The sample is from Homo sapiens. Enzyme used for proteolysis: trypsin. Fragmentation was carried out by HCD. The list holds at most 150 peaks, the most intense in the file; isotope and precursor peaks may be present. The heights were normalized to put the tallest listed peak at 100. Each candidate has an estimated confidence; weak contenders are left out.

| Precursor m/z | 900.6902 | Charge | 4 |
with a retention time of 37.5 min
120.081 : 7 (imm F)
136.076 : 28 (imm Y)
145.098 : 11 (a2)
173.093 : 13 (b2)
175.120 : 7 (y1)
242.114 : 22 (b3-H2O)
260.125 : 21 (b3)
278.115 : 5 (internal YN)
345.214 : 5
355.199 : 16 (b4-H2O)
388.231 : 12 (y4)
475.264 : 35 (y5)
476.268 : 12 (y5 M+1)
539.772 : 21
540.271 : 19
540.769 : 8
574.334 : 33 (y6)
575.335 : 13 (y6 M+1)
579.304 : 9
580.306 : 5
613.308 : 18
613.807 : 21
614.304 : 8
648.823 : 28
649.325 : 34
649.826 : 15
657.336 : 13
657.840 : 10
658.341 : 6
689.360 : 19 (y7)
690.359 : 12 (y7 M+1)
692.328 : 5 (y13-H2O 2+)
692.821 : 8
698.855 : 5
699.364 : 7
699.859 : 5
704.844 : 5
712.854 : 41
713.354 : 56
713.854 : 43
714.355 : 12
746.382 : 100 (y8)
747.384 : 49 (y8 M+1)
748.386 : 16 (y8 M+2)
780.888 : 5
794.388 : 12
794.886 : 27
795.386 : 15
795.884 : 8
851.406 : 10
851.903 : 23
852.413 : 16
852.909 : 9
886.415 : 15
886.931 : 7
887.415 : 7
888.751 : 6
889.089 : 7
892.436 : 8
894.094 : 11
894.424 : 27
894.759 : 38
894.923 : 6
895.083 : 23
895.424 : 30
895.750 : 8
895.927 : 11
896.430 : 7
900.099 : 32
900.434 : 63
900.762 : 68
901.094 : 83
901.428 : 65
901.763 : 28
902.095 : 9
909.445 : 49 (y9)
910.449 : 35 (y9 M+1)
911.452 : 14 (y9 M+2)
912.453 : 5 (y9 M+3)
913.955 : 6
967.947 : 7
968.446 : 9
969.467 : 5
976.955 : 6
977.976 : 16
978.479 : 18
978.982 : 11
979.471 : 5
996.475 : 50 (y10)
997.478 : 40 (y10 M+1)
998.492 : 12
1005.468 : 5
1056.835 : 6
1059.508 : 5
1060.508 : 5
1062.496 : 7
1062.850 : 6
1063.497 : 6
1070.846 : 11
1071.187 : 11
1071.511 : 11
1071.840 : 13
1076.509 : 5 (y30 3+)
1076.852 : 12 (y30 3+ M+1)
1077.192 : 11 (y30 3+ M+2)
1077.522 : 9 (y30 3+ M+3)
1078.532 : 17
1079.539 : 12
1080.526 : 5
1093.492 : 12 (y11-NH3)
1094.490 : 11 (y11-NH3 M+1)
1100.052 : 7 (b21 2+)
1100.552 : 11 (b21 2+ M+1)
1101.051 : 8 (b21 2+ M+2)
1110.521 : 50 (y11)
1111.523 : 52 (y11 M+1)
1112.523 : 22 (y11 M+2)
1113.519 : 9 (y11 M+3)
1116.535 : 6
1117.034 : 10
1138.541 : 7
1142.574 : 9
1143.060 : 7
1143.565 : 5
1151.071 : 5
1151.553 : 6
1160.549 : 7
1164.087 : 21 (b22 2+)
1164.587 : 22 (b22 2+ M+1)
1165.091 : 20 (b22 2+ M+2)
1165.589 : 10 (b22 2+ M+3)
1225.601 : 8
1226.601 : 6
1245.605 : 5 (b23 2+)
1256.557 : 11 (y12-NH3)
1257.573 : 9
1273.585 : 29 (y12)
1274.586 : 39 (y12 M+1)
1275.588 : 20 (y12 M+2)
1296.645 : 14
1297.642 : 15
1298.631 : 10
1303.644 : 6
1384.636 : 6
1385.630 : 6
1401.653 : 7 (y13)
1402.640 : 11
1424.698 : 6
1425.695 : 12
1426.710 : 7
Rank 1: TASLPGYGRN(+0.98)GLHRPVSTDFAQYNSYGDVSGGVR
How sure: 90%
Monoisotopic mass: 3598.7189 Da
Mass error: +3.5 ppm
From protein: Actin-binding LIM protein 1 (ABLIM1, O14639)
Neutral mass: 3598.732 Da
Order taken from the database: T1-A2, P5-A21, G31-V33